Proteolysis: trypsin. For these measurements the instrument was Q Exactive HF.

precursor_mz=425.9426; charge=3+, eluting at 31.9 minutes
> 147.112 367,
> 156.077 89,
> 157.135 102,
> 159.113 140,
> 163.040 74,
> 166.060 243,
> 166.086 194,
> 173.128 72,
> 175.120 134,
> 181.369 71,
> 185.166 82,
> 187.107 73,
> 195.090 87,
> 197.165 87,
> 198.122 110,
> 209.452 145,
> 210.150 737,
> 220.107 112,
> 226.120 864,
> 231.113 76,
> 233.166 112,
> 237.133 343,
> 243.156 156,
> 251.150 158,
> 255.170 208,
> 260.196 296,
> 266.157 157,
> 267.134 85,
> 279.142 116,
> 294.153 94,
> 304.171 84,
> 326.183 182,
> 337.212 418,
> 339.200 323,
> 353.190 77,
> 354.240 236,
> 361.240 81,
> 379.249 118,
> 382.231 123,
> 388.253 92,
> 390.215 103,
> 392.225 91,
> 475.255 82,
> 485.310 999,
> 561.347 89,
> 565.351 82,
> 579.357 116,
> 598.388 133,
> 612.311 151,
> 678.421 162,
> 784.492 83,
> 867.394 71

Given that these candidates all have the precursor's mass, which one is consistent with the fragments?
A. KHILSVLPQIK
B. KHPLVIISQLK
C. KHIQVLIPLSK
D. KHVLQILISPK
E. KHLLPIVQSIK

A, peptide KHILSVLPQIK.

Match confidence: confident
Fragment assignments:
- y1, 147.112
- y4²⁺, 243.156
- y2, 260.196
- b2, 266.157
- int(LPQ), 339.200
- b3-H2O, 361.240
- b3, 379.249
- y3, 388.253
- y4, 485.310
- b5-H2O, 561.347
- b10²⁺, 565.351
- b5, 579.357
- y5, 598.388
- b6, 678.421
- y7, 784.492